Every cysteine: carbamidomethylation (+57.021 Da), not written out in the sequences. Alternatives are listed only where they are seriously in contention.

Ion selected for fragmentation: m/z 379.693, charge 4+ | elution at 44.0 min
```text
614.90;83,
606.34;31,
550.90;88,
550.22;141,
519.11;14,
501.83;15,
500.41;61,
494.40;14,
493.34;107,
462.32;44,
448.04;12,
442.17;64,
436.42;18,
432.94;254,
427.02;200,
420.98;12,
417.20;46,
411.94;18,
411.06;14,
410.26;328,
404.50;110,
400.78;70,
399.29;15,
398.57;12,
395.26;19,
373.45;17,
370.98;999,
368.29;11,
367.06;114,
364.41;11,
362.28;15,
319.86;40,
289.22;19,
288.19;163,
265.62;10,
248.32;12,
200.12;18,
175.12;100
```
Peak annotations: 427.02 = y3 +E[+37.9469]LK; 404.50 = y6^2 +HRS; 319.86 = b6^2; 410.26 = y3-NH3
Proposed peptide: AHGKPFAHRSELK with a calcium ion in place of two protons (+37.947 Da); the site is not settled
Estimated confidence: 0.90
Species: Rattus norvegicus

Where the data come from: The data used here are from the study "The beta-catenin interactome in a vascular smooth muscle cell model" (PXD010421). Sampled organism(s): Rattus norvegicus. Affinity purification of beta-catenin from rat aortic vascular smooth muscle cells (A10) followed by LC-MS/MS to identify novel beta-catenin interacting proteins. Anti-beta-catenin immunoprecipitates were compared with pre-immune rabbit serum negative control pull-downs from separate biological replicates. Sample conditions: strain: A10 (ATCC CRL-1476); material: aortic vascular smooth muscle cells; medium: high glucose DMEM with 10% fetal bovine serum; treatment: rabbit serum control pull-down; extract: immunoprecipitate eluate. Proteins were subjected to digestion with trypsin. Instrument: LTQ Orbitrap Elite; fragmentation: CID. Fragments were measured at unit resolution, so match them within 0.5 m/z.